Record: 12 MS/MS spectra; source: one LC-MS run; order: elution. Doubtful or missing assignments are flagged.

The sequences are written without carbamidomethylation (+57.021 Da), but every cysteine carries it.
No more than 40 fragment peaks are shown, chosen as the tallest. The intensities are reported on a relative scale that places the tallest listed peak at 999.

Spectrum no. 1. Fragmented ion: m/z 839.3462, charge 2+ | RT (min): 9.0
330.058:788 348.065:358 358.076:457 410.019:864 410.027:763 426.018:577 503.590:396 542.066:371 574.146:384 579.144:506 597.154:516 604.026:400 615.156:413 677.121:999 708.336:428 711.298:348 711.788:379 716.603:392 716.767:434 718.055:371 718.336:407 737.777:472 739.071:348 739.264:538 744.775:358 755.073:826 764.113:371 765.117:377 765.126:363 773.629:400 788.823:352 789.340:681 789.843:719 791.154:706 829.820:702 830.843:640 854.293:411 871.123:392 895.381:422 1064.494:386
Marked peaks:
m/z 711.30: y11²⁺
m/z 830.84: precursor-NH3²⁺
m/z 1064.49: y9
ID: QQNY[Phospho]QQTSQETSR [0.55]; none of these [0.45]

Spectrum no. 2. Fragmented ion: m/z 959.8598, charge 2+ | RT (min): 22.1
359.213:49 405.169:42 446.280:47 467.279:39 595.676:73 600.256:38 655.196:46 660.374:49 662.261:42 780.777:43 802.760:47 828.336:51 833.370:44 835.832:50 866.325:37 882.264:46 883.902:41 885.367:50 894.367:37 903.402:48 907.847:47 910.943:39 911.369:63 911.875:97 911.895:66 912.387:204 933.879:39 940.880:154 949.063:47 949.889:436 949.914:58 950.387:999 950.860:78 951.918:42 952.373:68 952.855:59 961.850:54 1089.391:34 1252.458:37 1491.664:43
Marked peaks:
m/z 405.17: b4-H2O
m/z 907.85: y13-NH3²⁺
m/z 950.86: precursor-H2O²⁺
m/z 1089.39: y7
m/z 1252.46: y8
ID: STAYEDYY[Phospho]Y[Phospho]HPPPR [0.35]; STAYEDY[Phospho]YY[Phospho]HPPPR [0.10]; STAYEDY[Phospho]Y[Phospho]YHPPPR [0.05]; none of these [0.50]
The fragments leave the site open.

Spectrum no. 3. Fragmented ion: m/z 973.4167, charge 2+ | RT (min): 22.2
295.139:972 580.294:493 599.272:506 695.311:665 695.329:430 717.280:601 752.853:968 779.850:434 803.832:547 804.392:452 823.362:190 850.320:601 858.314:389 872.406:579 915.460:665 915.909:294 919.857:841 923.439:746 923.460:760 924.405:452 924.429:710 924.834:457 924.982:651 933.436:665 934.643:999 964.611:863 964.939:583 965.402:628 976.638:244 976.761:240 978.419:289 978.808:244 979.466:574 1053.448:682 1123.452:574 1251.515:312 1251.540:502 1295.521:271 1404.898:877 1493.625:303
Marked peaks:
m/z 580.29: b4
m/z 695.31: b5
m/z 823.36: b7
m/z 924.43: precursor-H3PO4²⁺
m/z 965.40: y7
m/z 1123.45: y9
m/z 1251.52: y11
m/z 1295.52: b11
ID: YRPYDGAASAY[Phospho]AQNYR [0.80]; YRPYDGAAS[Phospho]AYAQNYR [0.10]; none of these [0.10]
The fragments leave the site open.

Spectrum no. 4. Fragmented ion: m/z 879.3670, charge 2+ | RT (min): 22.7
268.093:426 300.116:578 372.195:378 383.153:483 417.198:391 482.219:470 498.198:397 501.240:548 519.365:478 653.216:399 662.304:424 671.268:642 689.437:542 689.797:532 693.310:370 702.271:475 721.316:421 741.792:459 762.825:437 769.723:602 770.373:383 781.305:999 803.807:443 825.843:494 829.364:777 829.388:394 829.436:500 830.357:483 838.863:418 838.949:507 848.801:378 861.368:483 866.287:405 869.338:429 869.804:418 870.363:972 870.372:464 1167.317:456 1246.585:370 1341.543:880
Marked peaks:
m/z 300.12: b3-H2O
m/z 417.20: b4
m/z 498.20: y4
m/z 662.30: b7
m/z 671.27: y13²⁺
m/z 770.37: y8-H3PO4
m/z 781.31: y7
m/z 870.36: precursor-H2O²⁺
m/z 1341.54: y13
ID: TESVTSGPMSPEGS[Phospho]PSK [0.55]; TESVTSGPMSPEGSPS[Phospho]K [0.30]; none of these [0.15]
The fragments leave the site open.

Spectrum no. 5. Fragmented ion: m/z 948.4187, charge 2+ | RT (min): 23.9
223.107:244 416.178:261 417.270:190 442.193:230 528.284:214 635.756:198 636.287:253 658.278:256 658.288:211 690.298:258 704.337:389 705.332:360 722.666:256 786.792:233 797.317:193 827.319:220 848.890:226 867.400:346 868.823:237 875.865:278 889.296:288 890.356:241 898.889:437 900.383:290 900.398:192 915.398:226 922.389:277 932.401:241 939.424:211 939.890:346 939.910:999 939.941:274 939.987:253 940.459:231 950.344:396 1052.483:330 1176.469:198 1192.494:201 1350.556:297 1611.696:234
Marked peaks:
m/z 416.18: b4
m/z 658.28: b6
m/z 704.34: y6
m/z 827.32: b7-NH3
m/z 867.40: y7
m/z 875.87: y15-NH3²⁺
m/z 915.40: b8
m/z 939.42: precursor-H2O²⁺
m/z 939.91: precursor-NH3²⁺
m/z 1052.48: y9
m/z 1192.49: b10
m/z 1350.56: b12
ID: QASEQNWANYSAEQNR [0.90]

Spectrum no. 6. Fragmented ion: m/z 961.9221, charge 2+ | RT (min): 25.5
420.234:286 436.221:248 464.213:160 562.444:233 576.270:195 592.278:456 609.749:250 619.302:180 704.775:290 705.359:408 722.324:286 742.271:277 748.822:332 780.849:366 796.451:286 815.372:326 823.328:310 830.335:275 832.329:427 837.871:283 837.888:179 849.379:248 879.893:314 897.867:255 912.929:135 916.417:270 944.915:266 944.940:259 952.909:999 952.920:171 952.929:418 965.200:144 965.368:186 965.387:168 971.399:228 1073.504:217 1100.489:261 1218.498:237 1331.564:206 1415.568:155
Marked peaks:
m/z 420.23: y3
m/z 436.22: a4
m/z 464.21: b4
m/z 592.28: b5
m/z 609.75: y9²⁺
m/z 705.36: b6
m/z 780.85: y12²⁺
m/z 823.33: b13-H2O²⁺
m/z 832.33: b13²⁺
m/z 837.87: y13²⁺
m/z 879.89: y14-NH3²⁺
m/z 912.93: precursor-H3PO4²⁺
m/z 952.92: precursor-H2O²⁺
m/z 1218.50: y9
m/z 1331.56: y10
ID: FTNTQITEHY[Phospho]STCIK [0.85]; FTNTQITEHYS[Phospho]TCIK [0.05]
The fragments leave the site open.

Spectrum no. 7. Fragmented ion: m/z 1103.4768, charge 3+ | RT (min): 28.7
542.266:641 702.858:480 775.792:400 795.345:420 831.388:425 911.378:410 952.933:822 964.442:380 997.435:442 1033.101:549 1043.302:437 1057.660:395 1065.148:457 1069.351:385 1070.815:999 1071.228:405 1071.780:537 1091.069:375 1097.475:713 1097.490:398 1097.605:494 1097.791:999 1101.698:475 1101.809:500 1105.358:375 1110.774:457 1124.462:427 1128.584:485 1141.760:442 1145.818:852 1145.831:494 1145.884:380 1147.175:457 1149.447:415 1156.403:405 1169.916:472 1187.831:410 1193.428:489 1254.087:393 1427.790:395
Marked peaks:
m/z 542.27: y5-H3PO4
m/z 831.39: b15²⁺
m/z 952.93: b17²⁺
m/z 1070.82: precursor-H3PO4³⁺
m/z 1097.48: precursor-H2O³⁺
m/z 1097.79: precursor-NH3³⁺
m/z 1124.46: y10
ID: VDLHTSGEHSELVQEENLS[Phospho]PGTQTPS[Phospho]NDK [0.30]; VDLHTSGEHSELVQEENLS[Phospho]PGTQT[Phospho]PSNDK [0.25]; none of these [0.45]
The fragments leave the site open.

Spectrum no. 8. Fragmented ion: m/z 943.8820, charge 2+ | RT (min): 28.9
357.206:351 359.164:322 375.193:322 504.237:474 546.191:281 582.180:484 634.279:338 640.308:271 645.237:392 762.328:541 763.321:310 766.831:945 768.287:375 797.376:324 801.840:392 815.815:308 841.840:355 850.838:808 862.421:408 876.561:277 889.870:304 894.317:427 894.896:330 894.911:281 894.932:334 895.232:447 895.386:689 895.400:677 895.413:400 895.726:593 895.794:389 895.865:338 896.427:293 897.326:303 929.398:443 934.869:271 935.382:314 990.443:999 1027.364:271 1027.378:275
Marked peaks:
m/z 375.19: y3
m/z 504.24: y4
m/z 762.33: y6
m/z 768.29: b7
m/z 801.84: y14-H3PO4²⁺
m/z 841.84: y14-H2O²⁺
m/z 850.84: y14²⁺
m/z 894.90: precursor-H3PO4²⁺
m/z 897.33: b8
m/z 934.87: precursor-H2O²⁺
m/z 935.38: precursor-NH3²⁺
m/z 990.44: y8
ID: SVAVS[Phospho]DEEEVEEEAER [0.85]; none of these [0.15]

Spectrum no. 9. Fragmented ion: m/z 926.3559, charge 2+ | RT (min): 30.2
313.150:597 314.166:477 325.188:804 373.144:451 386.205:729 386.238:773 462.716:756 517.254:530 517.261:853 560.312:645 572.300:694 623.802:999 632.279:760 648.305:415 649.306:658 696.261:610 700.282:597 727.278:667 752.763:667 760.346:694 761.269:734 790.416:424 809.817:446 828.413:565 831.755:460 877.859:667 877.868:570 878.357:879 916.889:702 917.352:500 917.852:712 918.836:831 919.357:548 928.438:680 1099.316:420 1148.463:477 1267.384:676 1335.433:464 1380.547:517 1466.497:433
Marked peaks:
m/z 517.25: y4
m/z 648.31: y5
m/z 696.26: y9²⁺
m/z 917.35: precursor-H2O²⁺
m/z 917.85: precursor-NH3²⁺
m/z 1148.46: y8
m/z 1335.43: b9
m/z 1466.50: b10
ID: MSIEY[Phospho]KY[Phospho]EMMPNR [0.70]; MS[Phospho]IEYKY[Phospho]EMMPNR [0.20]
The fragments leave the site open.

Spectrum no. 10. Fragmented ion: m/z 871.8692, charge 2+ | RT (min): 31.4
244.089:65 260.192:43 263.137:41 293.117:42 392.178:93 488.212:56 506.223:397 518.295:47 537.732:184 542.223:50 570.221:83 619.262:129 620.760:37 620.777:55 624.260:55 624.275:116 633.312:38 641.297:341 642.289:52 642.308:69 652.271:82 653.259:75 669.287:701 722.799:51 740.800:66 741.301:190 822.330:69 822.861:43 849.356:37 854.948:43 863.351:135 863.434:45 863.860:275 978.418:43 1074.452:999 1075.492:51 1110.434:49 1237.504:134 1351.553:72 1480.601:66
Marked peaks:
m/z 263.14: b2
m/z 392.18: b3
m/z 488.21: b4-H2O
m/z 506.22: b4
m/z 518.30: y4
m/z 537.73: y8²⁺
m/z 570.22: int(YENY)
m/z 619.26: y9²⁺
m/z 633.31: y5
m/z 652.27: b5-NH3
m/z 669.29: b5
m/z 740.80: y11²⁺
m/z 822.33: y12²⁺
m/z 863.35: precursor-NH3²⁺
m/z 863.86: precursor-NH3²⁺+i
m/z 1074.45: y8
m/z 1110.43: b8
m/z 1237.50: y9
m/z 1351.55: y10
m/z 1480.60: y11
ID: VYENYPTY[Phospho]DLTER [0.99]

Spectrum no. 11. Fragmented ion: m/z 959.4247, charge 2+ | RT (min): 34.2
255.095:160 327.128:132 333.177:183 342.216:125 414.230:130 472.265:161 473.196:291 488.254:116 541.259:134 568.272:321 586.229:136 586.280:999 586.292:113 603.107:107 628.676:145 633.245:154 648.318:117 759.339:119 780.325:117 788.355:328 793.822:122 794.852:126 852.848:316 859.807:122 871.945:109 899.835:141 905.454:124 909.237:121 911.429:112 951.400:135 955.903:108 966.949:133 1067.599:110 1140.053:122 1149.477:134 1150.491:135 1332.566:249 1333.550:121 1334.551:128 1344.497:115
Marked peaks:
m/z 327.13: b4-H2O
m/z 568.27: b7-H2O
m/z 586.28: b7
m/z 633.25: y5
m/z 1332.57: y12
ID: GDTALGAPSAPEAFY[Phospho]AGSR [0.50]; GDTALGAPSAPEAFYAGS[Phospho]R [0.05]; none of these [0.45]
The fragments leave the site open.

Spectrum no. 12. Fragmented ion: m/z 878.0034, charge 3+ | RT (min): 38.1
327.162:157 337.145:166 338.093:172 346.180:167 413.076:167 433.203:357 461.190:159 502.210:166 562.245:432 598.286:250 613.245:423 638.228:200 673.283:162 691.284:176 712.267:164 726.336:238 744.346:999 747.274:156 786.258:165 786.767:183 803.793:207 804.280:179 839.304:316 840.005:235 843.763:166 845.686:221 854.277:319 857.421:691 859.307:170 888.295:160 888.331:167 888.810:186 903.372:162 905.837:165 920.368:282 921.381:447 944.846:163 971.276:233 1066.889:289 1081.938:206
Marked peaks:
m/z 337.15: y5-H2O²⁺
m/z 433.20: y3
m/z 502.21: b5
m/z 562.25: y4
m/z 613.25: b6-H2O
m/z 638.23: y10-H2O²⁺
m/z 673.28: y5-H2O
m/z 691.28: y5
m/z 726.34: b7-H2O
m/z 744.35: b7
m/z 786.26: y12-H2O²⁺
m/z 803.79: y13-H3PO4²⁺
m/z 839.30: y14-H3PO4²⁺
m/z 843.76: y13-H2O²⁺
m/z 857.42: b8
m/z 888.30: y14²⁺
m/z 920.37: y7
m/z 944.85: y15²⁺
ID: GDSIEEILADS[Phospho]EDEEDNEEEER [0.90]

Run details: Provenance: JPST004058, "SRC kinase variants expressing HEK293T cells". Taxon: Homo sapiens. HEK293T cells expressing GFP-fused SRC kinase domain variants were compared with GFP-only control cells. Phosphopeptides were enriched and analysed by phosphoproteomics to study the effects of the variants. Experimental condition: strain: HEK293T; material: cell lysate; extract: TiO2 phosphopeptide enrichment. Proteolysis: trypsin.